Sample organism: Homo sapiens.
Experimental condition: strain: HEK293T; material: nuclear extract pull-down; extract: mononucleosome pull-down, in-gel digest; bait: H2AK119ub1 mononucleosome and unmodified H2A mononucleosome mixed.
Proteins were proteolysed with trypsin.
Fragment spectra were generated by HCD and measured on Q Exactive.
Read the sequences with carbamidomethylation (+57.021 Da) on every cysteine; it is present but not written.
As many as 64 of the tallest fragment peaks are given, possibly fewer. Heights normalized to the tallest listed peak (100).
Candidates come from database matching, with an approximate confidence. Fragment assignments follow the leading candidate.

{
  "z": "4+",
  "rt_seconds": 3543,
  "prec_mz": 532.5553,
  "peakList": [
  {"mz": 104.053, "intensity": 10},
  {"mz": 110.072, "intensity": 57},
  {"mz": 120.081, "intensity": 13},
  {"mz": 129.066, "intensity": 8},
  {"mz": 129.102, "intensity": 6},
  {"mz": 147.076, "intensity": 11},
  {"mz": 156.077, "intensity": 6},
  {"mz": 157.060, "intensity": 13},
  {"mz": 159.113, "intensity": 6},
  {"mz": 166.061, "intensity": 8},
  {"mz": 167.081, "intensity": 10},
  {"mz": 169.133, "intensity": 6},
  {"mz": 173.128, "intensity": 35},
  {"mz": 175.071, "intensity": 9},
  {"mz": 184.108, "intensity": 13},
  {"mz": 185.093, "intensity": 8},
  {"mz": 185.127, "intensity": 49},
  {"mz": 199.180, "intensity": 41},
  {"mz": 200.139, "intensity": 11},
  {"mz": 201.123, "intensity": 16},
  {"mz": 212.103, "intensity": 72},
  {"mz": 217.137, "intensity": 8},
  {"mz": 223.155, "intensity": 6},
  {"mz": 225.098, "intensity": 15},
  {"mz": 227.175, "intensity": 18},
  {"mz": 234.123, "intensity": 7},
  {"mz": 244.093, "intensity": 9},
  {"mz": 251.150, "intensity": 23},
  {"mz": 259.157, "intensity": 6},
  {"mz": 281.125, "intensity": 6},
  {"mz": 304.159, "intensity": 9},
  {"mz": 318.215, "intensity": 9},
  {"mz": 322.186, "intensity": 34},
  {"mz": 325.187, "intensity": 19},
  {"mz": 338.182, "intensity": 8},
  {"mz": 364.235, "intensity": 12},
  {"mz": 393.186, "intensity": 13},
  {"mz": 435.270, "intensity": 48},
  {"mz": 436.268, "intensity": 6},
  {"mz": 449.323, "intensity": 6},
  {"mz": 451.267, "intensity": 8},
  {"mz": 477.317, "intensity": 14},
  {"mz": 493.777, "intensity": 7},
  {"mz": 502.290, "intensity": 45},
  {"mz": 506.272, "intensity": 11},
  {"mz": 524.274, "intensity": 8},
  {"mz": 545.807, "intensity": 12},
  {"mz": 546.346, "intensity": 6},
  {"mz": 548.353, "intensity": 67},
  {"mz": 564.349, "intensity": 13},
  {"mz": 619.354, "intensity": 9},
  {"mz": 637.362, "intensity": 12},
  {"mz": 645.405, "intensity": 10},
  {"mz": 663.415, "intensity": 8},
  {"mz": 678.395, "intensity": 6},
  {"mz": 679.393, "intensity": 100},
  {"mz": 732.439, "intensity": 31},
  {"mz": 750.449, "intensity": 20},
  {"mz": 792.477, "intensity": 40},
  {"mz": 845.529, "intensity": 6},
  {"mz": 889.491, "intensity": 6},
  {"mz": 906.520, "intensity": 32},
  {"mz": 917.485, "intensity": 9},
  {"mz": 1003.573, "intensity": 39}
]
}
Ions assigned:
y1 +R[+10.0083]: 185.127
y2 +H: 322.186
y3 +L: 435.270
y4 +L: 548.353
y5 +M: 679.393
y6 +I: 792.477
y7 +N: 906.520
y8 +P: 1003.573
y8²⁺: 502.290
y9²⁺ +S: 545.807
b2 +IL: 227.175
b4 +IH: 477.317
b5 +S: 564.349
b6 +V: 663.415
b7 +S: 750.449
y7-NH3: 889.491
y8-NH3²⁺: 493.777
b6-H2O: 645.405
b7-H2O: 732.439
b8-H2O: 845.529
a2: 199.180
a4: 449.323
internal SS-CO: 147.076
internal SS-H2O: 157.060
internal SP-H2O: 167.081
internal SL-CO: 173.128
internal SS: 175.071
internal PN-CO: 184.108
internal SP: 185.093
internal SL: 201.123
internal PN: 212.103
internal IH-CO: 223.155
internal HS: 225.098
internal IH: 251.150
internal PNI: 325.187
internal IHS: 338.182
internal LIH: 364.235
internal LIHS: 451.267
Imm-M: 104.053
Imm-H: 110.072
Interpretation: ILIHSVSLSSSPNIMLLHR[+10.0083]
Probability correct: 99%
Mods: a heavy SILAC label on R19 | Formula: C88[13C]6H161N23[15N]4O26S | Monoisotopic mass: 2126.1909 Da | Error: +0.5 ppm | Explained intensity: 83% | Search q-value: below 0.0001 | Species: Homo sapiens | Neutral mass: 2126.192 Da